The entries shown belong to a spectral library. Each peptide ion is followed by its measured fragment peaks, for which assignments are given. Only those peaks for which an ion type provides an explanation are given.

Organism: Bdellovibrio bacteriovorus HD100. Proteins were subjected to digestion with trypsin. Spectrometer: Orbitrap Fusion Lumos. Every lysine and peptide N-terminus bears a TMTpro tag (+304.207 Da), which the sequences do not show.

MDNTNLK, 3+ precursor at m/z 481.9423
305.214	23 "whole tag"
408.260	6 "a1"
436.254	32 "b1"
451.319	100 "y1"
551.281	51 "b2"
564.403	26 "y2"
637.328	4 "a3"
661.419	17 "y3-NH3"
665.323	41 "b3"
678.447	9 "y3"
748.360	9 "b4-H2O"
766.369	12 "b4"
880.414	12 "b5"
Assignment confidence: 99%

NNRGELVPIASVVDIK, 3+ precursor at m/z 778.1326
211.144	9 "internal PI"
282.181	11 "internal PIA"
305.214	9 "whole tag"
369.212	10 "internal PIAS"
438.236	20 "b5^2"
451.319	88 "y1"
494.778	35 "b6^2"
544.311	90 "b7^2"
564.403	78 "y2"
592.837	51 "b8^2"
649.378	61 "b9^2"
679.429	78 "y3"
684.897	75 "b10^2"
719.407	65 "b11-H2O^2"
728.414	100 "b11^2"
768.939	39 "b12-H2O^2"
827.484	14 "b13^2"
875.460	9 "b5"
877.569	12 "y5"
884.994	52 "b14^2"
964.595	28 "y6"
971.519	8 "b6-NH3"
988.547	17 "b6"
1035.633	23 "y7"
1059.619	37 "a7"
1070.592	15 "b7-NH3"
1087.616	69 "b7"
1245.770	15 "y9"
1269.750	12 "a9"
1297.748	11 "b9"
1368.788	8 "b10"
1427.827	8 "a11"
1455.824	11 "b11"
1768.985	10 "b14"
Assignment confidence: 99%

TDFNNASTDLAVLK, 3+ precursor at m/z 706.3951
120.080	6 "imm(F)"
217.082	4 "internal TD"
229.093	4 "internal NN"
286.103	8 "internal STD-H2O"
300.155	4 "internal DLA"
304.114	10 "internal STD"
305.214	6 "whole tag"
375.150	3 "internal ASTD"
406.262	8 "b1"
451.319	89 "y1"
521.287	29 "b2"
564.403	100 "y2"
663.471	41 "y3"
668.357	29 "b3"
734.507	32 "y4"
782.399	49 "b4"
847.591	5 "y5"
879.416	5 "b5-NH3"
896.440	33 "b5"
939.479	5 "a6"
950.455	3 "b6-NH3"
967.478	32 "b6"
1036.504	5 "b7-H2O"
1054.511	9 "b7"
1270.586	27 "b9"
Assignment confidence: 99%

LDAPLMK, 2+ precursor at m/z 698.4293
305.214	28 "whole tag"
390.304	15 "a1"
418.296	31 "b1"
451.319	65 "y1"
533.324	100 "b2"
582.361	32 "y2"
604.363	56 "b3"
701.413	9 "b4"
786.502	9 "a5"
792.496	69 "y4"
814.499	22 "b5"
863.533	51 "y5"
917.547	7 "a6"
945.537	28 "b6"
978.561	30 "y6"
Assignment confidence: 99%